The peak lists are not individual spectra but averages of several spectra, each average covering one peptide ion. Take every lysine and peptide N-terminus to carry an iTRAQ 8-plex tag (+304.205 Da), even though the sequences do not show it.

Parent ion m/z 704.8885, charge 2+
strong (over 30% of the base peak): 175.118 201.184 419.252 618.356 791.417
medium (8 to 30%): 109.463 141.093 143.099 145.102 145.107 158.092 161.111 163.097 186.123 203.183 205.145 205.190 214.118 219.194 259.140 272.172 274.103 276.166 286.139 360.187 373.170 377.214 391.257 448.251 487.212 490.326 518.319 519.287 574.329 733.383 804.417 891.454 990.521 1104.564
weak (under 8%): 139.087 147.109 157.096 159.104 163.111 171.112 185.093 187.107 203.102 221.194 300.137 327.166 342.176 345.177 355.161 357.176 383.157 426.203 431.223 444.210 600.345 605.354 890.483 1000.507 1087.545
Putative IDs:
1) NVSADVAATTR: 99%
Modifications: only the fixed ones; Taxon: Arabidopsis thaliana
Peak identities: y(1) at 175.118, y(2) at 276.166, y(3) at 377.214, y(4) at 448.251, y(5) at 519.287, y(6) at 618.356, y(7) at 733.383, y(8) at 804.417, y(9) at 891.454, y(10) at 990.521, b(1) at 419.252, b(2) at 518.319, b(3) at 605.354, b(5) at 791.417, b(6) at 890.483, y(1)-NH3 at 158.092, y(2)-NH3 at 259.140, y(3)-NH3 at 360.187, y(4)-NH3 at 431.223, y(6)-H2O at 600.345, a(1) at 391.257, a(2) at 490.326, VA internal at 171.112, TT-H2O internal at 185.093, VS internal at 187.107, TT internal at 203.102, SAD internal at 274.103, ADV internal at 286.139, AATT internal at 345.177, ADVA internal at 357.176, VSAD internal at 373.170

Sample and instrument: Species: Arabidopsis thaliana. Tandem mass spectra were obtained by HCD.